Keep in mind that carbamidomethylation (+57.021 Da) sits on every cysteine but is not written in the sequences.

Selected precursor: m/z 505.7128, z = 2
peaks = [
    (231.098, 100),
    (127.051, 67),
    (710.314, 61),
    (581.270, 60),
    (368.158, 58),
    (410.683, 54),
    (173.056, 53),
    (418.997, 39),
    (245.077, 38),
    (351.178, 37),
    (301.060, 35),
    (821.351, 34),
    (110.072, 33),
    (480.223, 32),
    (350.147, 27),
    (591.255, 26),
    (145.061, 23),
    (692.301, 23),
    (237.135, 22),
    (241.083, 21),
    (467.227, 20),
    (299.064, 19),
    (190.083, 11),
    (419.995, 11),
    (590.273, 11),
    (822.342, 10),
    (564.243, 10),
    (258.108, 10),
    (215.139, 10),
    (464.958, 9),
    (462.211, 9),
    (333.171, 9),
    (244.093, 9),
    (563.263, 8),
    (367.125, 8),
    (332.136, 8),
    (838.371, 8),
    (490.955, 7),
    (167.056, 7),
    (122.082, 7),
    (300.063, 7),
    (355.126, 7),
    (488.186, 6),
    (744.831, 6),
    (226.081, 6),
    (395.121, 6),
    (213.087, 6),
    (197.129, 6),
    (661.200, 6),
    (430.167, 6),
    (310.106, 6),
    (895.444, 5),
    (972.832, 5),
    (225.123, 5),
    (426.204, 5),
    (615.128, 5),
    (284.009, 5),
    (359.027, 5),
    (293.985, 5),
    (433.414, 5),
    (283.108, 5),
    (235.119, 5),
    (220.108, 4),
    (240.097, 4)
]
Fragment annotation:
y2	231.098
y3	368.158
y4	467.227
y5	581.270
y6	710.314
y7	838.371
b2	173.056
y2-H2O	213.087
y3-H2O	350.147
y5-H2O	563.263
y5-NH3	564.243
y6-H2O	692.301
y7-NH3	821.351
y7-H2O++	410.683
b3-H2O	283.108
a2	145.061
internal-HP	235.119
internal-VH	237.135
internal-QE-H2O	240.097
internal-DQ	244.093
internal-QE	258.108
internal-NVH	351.178
internal-ENVH	480.223
H immonium	110.072
Matches:
#1 GDQENVHPD (99%)
Elemental formula: C40H59N13O18
Calculated mass: 1009.4101 Da
Precursor error: +0.9 ppm
Species: Homo sapiens
Precursor neutral mass: 1009.411 Da
Order not shown by the fragments: G1-D2, P8-D9

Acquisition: Source species: Homo sapiens. Fragmentation | HCD.